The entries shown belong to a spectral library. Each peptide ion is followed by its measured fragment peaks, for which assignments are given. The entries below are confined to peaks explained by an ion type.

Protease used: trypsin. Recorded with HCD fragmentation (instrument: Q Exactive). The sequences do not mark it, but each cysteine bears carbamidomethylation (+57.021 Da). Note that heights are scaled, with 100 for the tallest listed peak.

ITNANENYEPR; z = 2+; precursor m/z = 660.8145
#1 186.089:6 = int(NA)
#2 187.144:27 = a2+
#3 197.128:10 = b2-H2O+
#4 198.087:8 = int(TN-H2O)
#5 215.139:13 = b2+
#6 216.098:20 = int(TN)
#7 226.082:7 = int(NE-H2O)
#8 244.093:6 = int(NE)
#9 255.145:20 = y2-NH3+
#10 272.172:100 = y2+
#11 287.135:9 = int(TNA)
#12 300.132:3 = int(NAN)
#13 311.171:13 = b3-H2O+
#14 329.183:5 = b3+
#15 358.136:4 = int(NEN)
#16 400.218:4 = b4+
#17 401.215:10 = y3+
#18 429.173:5 = int(NANE)
#19 497.239:6 = b5-NH3+
#20 521.198:4 = int(NENY)
#21 564.276:19 = y4+
#22 678.320:42 = y5+
#23 789.355:5 = y6-H2O+
#24 790.342:6 = y6-NH3+
#25 807.366:26 = y6+
#26 904.386:10 = y7-NH3+
#27 921.407:54 = y7+
#28 992.448:31 = y8+
#29 1089.458:20 = y9-NH3+
#30 1106.487:56 = y9+
#31 1190.511:10 = y10-NH3+
#32 1207.542:23 = y10+
Confidence: 99%

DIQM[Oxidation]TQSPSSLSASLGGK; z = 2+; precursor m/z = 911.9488
#1 185.092:12 = int(SP)
#2 201.124:72 = a2+
#3 204.134:21 = y2+
#4 212.104:10 = int(TQ-H2O)
#5 228.135:8 = int(LGG)
#6 229.119:35 = b2+
#7 230.114:12 = int(TQ)
#8 261.156:52 = y3+
#9 276.102:20 = int(QM[Oxidation])
#10 329.182:9 = a3+
#11 339.166:8 = b3-H2O+
#12 357.179:51 = b3+
#13 359.139:15 = int(QM[Oxidation]T-H2O)
#14 374.241:27 = y4+
#15 377.151:11 = int(QM[Oxidation]T)
#16 440.216:8 = b4-CH4SO+
#17 461.273:56 = y5+
#18 472.243:8 = int(PSSLS)
#19 486.206:8 = b4-H2O+
#20 504.215:24 = b4+
#21 532.311:27 = y6+
#22 601.338:8 = y7-H2O+
#23 619.341:55 = y7+
#24 732.426:18 = y8+
#25 788.888:17 = y16-H2O++
#26 819.463:25 = y9+
#27 906.490:11 = y10+
#28 940.442:9 = b9-CH4SO+
#29 985.532:11 = y11-H2O+
#30 1003.545:100 = y11+
#31 1090.575:54 = y12+
#32 1201.613:20 = y13-NH3+
#33 1218.638:12 = y13+
#34 1319.686:21 = y14+
Confidence: 99%

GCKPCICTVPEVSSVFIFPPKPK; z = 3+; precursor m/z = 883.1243
#1 226.156:30 = y2-H2O+
#2 244.166:20 = y2+
#3 323.208:53 = int(PPK)
#4 326.172:16 = int(VPE)
#5 371.176:14 = int(PCI)
#6 372.262:5 = y3+
#7 413.206:7 = int(PEVS)
#8 469.317:7 = y4+
#9 500.238:5 = int(PEVSS)
#10 566.367:100 = y5+
#11 713.439:19 = y6+
#12 716.324:10 = b6+
#13 826.524:10 = y7+
#14 959.402:5 = b8-H2O+
#15 973.591:23 = y8+
#16 1072.656:5 = y9+
#17 1076.472:22 = b9+
#18 1246.725:11 = y11+
#19 1571.895:11 = y14+
Confidence: 99%